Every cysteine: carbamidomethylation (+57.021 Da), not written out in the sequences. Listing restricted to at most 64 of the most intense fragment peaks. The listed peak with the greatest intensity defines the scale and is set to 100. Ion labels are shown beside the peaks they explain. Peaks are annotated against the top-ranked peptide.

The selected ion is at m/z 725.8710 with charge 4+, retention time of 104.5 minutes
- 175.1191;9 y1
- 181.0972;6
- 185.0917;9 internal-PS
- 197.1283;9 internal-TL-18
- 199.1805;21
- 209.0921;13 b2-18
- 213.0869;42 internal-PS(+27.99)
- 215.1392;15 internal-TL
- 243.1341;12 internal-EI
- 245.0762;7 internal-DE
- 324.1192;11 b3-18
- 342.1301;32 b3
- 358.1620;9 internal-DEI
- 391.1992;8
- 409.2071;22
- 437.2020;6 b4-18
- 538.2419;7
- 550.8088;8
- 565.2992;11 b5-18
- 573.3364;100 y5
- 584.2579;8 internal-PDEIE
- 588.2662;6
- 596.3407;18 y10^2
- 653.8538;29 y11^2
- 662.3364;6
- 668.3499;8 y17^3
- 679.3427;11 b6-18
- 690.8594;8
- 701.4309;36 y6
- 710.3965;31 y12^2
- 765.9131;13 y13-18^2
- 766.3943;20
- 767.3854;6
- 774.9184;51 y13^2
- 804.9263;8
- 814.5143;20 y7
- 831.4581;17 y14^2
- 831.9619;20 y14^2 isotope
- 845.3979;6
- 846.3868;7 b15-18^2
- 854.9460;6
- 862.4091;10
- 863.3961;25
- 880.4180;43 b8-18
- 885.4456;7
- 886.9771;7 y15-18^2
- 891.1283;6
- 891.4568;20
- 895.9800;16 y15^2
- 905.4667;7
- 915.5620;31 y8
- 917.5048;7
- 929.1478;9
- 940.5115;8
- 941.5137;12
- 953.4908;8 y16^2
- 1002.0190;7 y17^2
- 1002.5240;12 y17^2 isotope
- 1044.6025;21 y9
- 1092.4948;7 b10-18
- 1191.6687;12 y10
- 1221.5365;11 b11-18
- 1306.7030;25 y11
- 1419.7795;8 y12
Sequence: EPS(+27.99)LKNSNPDEIEIDFETLKPSTLR
Match confidence: 0.75
Other contenders: (+27.99)-EPSLKNSNPDEIEIDFETLKPSTLR, 0.15
The doubt is over which residue is modified.
Species: Homo sapiens | Precursor neutral mass: 2899.455 Da

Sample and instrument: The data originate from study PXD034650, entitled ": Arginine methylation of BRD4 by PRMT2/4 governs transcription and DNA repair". The sample was sourced from Homo sapiens. The sample: strain: HEK293T; material: Myc-BRD4 immunoprecipitate gel band; genotype: overexpression of Myc-BRD4. Proteins were cut into peptides with trypsin. Spectra from Orbitrap Fusion Lumos, fragmentation method HCD.